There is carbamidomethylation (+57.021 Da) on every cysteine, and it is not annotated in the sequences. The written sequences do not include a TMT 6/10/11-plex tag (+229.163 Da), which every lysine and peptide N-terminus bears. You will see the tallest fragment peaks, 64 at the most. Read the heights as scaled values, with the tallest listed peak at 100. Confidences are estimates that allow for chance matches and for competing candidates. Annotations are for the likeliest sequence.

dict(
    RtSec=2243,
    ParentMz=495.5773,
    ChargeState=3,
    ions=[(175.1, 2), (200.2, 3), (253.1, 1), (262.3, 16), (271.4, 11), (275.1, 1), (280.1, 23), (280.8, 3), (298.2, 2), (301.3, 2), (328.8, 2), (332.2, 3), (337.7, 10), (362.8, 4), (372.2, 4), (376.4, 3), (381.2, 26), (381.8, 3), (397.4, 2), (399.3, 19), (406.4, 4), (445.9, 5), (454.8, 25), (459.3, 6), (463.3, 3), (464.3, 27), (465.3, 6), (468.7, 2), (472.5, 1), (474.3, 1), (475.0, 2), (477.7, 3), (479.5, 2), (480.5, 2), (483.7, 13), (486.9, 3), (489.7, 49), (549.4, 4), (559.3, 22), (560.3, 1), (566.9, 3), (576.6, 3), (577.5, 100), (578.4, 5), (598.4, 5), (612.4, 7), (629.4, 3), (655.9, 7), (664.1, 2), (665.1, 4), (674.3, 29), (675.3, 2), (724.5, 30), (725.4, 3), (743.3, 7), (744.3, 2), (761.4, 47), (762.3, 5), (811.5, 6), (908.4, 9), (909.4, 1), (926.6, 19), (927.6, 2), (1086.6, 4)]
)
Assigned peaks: 577.5 [b(3)] | 489.7 [precursor-H2O+++] | 761.4 [y(6)] | 724.5 [b(4)] | 674.3 [y(5)] | 464.3 [b(2)] | 381.2 [y(6)++] | 454.8 [y(7)++ or b(6)-H2O++] | 280.1 [y(4)++] | 559.3 [y(4)] | 399.3 [y(3)] | 926.6 [b(6)] | 262.3 [y(2)] | 337.7 [y(5)++] | 908.4 [y(7)] | 612.4 [b(8)++] | 655.9 [b(9)++] | 811.5 [b(5)] | 465.3 [b(2) isotope] | 762.3 [y(6) isotope] | 578.4 [b(3) isotope] | 445.9 [y(7)-H2O++] | 372.2 [y(6)-H2O++] | 1086.6 [b(7)] | 406.4 [b(5)++] | 549.4 [a(3)] | 725.4 [b(4) isotope] | 200.2 [y(3)++] | 175.1 [y(1)] | 397.4 [b(5)-H2O++] | 675.3 [y(5) isotope] | 301.3 [b(1)] | 927.6 [b(6) isotope] | 909.4 [y(7) isotope] | 560.3 [y(4) isotope]
Best candidate: AYIFSDCHSR - 99%
Modifications: only the fixed ones
Molecular formula: C62[13C]4H98N17[15N]O19S
Calculated mass: 1483.7081 Da
Precursor error: +1.3 ppm
Backbone bonds with an ion: 9 of 9
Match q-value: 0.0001
Species: Homo sapiens
Measured neutral mass: 1483.710 Da

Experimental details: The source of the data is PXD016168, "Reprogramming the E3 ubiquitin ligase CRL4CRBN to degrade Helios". The sample is from Homo sapiens. Conditions of this sample: run type: fraction series; strain: Jurkat; material: cells; health: T-cell acute lymphoblastic leukemia cell line; time: 4 hours; tmt channels: vehicle (DMSO) x3, ALV1 1 µM, ALV2 1 µM; fraction: 11. Cleavage enzyme: trypsin. Instrument used: Orbitrap Fusion Lumos. Fragmentation used: CID. MS2 resolution: low (0.5 m/z tolerance).